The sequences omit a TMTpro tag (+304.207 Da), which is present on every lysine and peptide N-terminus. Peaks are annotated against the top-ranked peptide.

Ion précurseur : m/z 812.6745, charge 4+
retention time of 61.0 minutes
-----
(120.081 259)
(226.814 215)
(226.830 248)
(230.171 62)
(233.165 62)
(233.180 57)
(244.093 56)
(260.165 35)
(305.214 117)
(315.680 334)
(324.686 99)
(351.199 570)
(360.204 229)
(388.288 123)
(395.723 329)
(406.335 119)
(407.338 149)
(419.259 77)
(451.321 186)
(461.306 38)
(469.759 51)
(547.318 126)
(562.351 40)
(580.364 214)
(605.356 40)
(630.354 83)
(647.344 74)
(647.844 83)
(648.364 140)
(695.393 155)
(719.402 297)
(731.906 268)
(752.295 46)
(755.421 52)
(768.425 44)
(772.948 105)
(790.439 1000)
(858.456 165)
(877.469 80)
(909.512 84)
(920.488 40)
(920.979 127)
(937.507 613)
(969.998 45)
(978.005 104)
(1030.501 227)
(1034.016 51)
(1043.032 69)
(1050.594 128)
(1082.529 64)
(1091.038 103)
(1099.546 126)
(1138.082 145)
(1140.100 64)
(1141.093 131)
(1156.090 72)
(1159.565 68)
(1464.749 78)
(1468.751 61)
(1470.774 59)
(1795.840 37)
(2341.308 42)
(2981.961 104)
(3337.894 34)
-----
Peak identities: {"451.321": "y1", "580.364": "y2", "695.393": "y3", "858.456": "y4", "1030.501": "y6", "731.906": "y7++", "877.469": "y9++", "920.979": "y10++", "978.005": "y11++", "1099.546": "y13++", "1156.090": "y14++", "419.259": "b1", "547.318": "b2", "648.364": "b3", "719.402": "b4", "790.439": "b5", "937.507": "b6", "1050.594": "b7", "562.351": "y2-H2O", "1034.016": "y12-NH3++", "1091.038": "y13-NH3++", "630.354": "b3-H2O", "920.488": "b6-NH3", "909.512": "a6", "244.093": "int NE", "605.356": "int KGD", "768.425": "int YKGD", "120.081": "F immonium", "305.214": "whole tag"}
Sequences that fit:
1. NQTAAFINENSQYKGDYDEK | very high
Modifications: only the fixed ones
Elemental formula: C124[13C]21H222N30[15N]6O47
Calculated mass: 3246.6615 Da
Precursor mass error: +2.3 ppm
Share of listed intensity explained: 55%
Backbone bonds with an ion: 16 of 19
Protein match: Lipoprotein (Bd2239, Q6MKY7)
Species: Bdellovibrio bacteriovorus

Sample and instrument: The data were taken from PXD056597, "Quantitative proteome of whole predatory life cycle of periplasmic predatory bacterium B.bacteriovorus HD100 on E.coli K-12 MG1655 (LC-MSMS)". In terms of species, the sample is from Bdellovibrio bacteriovorus HD100. Sample conditions: strain: HD100 and K-12 MG1655; material: cell pellet; genotype: wild type; medium: Ca/HEPES buffer. Digestion: trypsin. Spectrometer: Orbitrap Fusion Lumos.